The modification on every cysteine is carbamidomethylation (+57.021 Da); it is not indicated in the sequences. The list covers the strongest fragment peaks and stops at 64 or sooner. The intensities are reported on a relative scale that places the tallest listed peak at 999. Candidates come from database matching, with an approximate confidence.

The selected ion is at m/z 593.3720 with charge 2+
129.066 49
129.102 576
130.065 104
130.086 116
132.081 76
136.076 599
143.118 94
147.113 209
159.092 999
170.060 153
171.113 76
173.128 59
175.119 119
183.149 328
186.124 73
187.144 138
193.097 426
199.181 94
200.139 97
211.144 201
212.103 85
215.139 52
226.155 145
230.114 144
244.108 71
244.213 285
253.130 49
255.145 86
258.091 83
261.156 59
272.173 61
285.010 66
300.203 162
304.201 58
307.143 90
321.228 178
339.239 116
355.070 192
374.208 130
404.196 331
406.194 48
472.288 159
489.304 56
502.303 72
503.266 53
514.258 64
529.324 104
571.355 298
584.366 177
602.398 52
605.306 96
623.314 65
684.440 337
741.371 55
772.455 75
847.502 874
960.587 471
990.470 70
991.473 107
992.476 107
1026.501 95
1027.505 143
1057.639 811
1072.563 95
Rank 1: KPIYIVSLPR
Assignment confidence: high
Runners-up: none
Elemental formula: C57H96N14O13
Monoisotopic mass: 1184.7281 Da
Precursor mass error: +1.1 ppm
Matched intensity: 46%
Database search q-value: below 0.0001
Stretches of unproven order: S7-L8
Ion assignments: 847.502 -> y7; 1057.639 -> y9; 136.076 -> imm. Y; 960.587 -> y8; 684.440 -> y6; 183.149 -> int(PI-CO); 571.355 -> y5; 211.144 -> int(PI); 321.228 -> b3-H2O; 584.366 -> precursor-H2O^2+; 472.288 -> y4; 226.155 -> b2; 374.208 -> int(PIY); 175.119 -> y1; 339.239 -> b3; 529.324 -> y9^2+; 255.145 -> y2-NH3; 502.303 -> b4; 272.173 -> y2; 489.304 -> int(IYIV)
Probably mixed in: GYWGATIGEVHTVPCK (3+, m/z 592.29): 147.113 -> y1; 307.143 -> y2; 404.196 -> y3; 503.266 -> y4; 741.371 -> y6; 1026.501 -> y9

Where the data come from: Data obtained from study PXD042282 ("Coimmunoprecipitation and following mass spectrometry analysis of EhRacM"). Sample source (organism): Entamoeba histolytica HM-1:IMSS. The sample: strain: HM-1:IMSS; material: trophozoites; genotype: empty vector (pEhEx-HA mock); treatment: DSP crosslinking; medium: BIS medium; extract: anti-HA co-immunoprecipitation eluate. Enzyme: trypsin. The peptides were measured on Orbitrap Fusion Lumos.